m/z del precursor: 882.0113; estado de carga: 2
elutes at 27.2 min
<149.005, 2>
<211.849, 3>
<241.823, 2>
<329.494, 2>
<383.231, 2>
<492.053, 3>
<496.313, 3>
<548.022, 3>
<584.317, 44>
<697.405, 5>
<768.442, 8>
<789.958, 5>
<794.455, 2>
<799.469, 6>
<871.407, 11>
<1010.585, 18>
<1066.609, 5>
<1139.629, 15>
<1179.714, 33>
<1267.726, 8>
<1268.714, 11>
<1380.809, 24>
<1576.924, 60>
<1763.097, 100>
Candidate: VSPVLKENKAIPQSPR
Assignment confidence: 99%
Other candidates: none
Chemical formula: C78H135N23O23
Calculated mass: 1762.0101 Da
Error: -1.2 ppm
Matched intensity: 59%
Backbone bonds with an ion: 8 of 15
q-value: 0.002
Protein: Proprotein convertase subtilisin/kexin type 7 (PCSK7, Q16549)
Location: 489-504
Order not fixed by the main ion series: V1-S2, P3-V4, N8-K9, P12-R16
Annotation: 383.231: b4; 496.313: b5; 584.317: y5; 697.405: y6; 768.442: y7; 1010.585: y9; 1139.629: y10; 1179.714: b11; 1267.726: y11; 1380.809: y12; 1576.924: y14

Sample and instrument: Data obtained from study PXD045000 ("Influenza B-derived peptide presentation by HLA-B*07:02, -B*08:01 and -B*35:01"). Sample from Homo sapiens. Sample conditions: strain: C1R.B*07:02; material: B-lymphoblastoid cells; genotype: transfected with HLA-B*07:02; treatment: uninfected; extract: HLA class I peptides immunopurified with W6/32 antibody; fraction: pool 1. Prep note: protease digestion skipped. Analysis was carried out on Q Exactive.